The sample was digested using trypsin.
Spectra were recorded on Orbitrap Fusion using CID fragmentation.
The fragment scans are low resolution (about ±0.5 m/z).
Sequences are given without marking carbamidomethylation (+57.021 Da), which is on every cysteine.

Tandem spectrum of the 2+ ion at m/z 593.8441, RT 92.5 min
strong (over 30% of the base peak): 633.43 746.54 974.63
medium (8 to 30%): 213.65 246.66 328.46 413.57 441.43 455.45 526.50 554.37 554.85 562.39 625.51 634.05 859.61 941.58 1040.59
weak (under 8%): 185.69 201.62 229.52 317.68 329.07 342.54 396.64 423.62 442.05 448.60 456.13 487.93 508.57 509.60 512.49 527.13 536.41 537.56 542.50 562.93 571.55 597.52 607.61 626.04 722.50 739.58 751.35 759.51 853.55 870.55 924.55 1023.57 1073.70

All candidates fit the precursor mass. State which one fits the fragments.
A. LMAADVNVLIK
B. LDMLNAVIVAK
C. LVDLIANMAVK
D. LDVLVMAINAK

LVDLIANMAVK (C).

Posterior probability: 99%
Identified fragments: {"328.46": "b3", "413.57": "a4", "441.43": "b4", "448.60": "y4", "487.93": "y9++", "526.50": "a5", "536.41": "b5-H2O", "537.56": "b5-H2O isotope", "554.37": "b5", "562.39": "y5", "625.51": "b6", "633.43": "y6", "722.50": "b7-NH3", "739.58": "b7", "746.54": "y7", "853.55": "b8-NH3", "859.61": "y8", "870.55": "b8", "924.55": "b9-NH3", "941.58": "b9", "974.63": "y9", "1023.57": "b10-NH3", "1040.59": "b10"}